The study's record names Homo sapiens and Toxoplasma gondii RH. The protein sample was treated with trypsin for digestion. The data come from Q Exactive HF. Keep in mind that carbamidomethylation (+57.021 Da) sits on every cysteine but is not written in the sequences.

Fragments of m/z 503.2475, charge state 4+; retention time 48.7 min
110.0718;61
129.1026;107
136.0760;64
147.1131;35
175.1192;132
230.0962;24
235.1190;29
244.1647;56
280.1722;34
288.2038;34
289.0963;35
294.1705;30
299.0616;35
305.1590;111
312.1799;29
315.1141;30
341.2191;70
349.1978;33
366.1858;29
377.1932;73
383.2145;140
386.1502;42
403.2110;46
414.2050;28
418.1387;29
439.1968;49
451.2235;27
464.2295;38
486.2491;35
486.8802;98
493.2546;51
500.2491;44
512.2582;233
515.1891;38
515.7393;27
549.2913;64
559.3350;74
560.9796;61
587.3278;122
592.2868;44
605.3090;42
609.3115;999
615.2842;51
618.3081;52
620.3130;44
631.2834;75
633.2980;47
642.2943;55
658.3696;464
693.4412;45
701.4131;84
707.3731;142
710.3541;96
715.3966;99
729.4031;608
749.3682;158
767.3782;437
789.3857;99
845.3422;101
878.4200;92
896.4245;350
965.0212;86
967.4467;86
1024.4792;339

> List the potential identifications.
* APAHPLAAPCGAEGTPEAHR (almost certain)

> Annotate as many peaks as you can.
110.0718 = immonium H; 175.1192 = y1; 235.1190 = int HP; 289.0963 = int CGA; 294.1705 = b6²⁺; 305.1590 = y5²⁺; 312.1799 = y2; 315.1141 = int PCG; 349.1978 = a4; 366.1858 = y3-NH3; 377.1932 = b4; 383.2145 = y3; 386.1502 = int APCG; 403.2110 = int PAHP; 418.1387 = int CGAE; 512.2582 = y4; 515.1891 = int PCGAE; 559.3350 = a6; 587.3278 = b6; 592.2868 = y5-NH3; 609.3115 = y5; 658.3696 = b7; 701.4131 = a8; 710.3541 = y6; 729.4031 = b8; 749.3682 = y7-H2O; 767.3782 = y7; 878.4200 = y8-H2O; 896.4245 = y8; 967.4467 = y9; 1024.4792 = y10